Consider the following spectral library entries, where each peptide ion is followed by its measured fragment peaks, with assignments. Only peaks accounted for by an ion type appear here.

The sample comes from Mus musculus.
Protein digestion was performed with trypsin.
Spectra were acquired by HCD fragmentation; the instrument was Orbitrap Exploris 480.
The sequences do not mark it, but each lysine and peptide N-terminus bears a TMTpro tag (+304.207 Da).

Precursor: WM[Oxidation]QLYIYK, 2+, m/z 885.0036
101.07 15 Imm-Q
136.08 34 Imm-Y
305.21 91 whole tag
451.32 100 y1
463.30 47 a1
491.29 52 b1
574.33 26 b2-64
614.38 60 y2
702.39 33 b3-64
727.47 34 y3
766.39 18 b3
815.48 34 b4-64
853.00 38 precursor-64^2
879.47 18 b4
890.53 29 y4
978.54 48 b5-64
1042.54 13 b5
1091.62 28 b6-64
1254.69 15 b7-64
Confidence: almost certain

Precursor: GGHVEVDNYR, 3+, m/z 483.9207
110.07 100 Imm-H
136.08 15 Imm-Y
158.09 7 y1-17
175.12 20 y1
230.08 3 DN internal
278.66 15 b3^2
321.16 5 y2-17
338.18 3 y2
362.24 6 b1
391.26 4 a2
419.26 35 b2
435.20 5 y3-17
452.23 27 y3
528.32 8 a3
556.32 16 b3
567.25 4 y4
666.32 10 y5
777.36 5 y6-18
795.36 17 y6
894.43 8 y7
Confidence: almost certain

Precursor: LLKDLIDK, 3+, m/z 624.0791
305.21 71 whole tag
390.30 36 a1
418.30 90 b1
451.32 100 y1
531.38 56 b2
539.86 92 b4^2
566.35 77 y2
596.40 25 b5^2
679.43 38 y3
710.46 31 b7^2
774.50 17 y4-18
792.52 54 y4
907.54 34 y5
Confidence: almost certain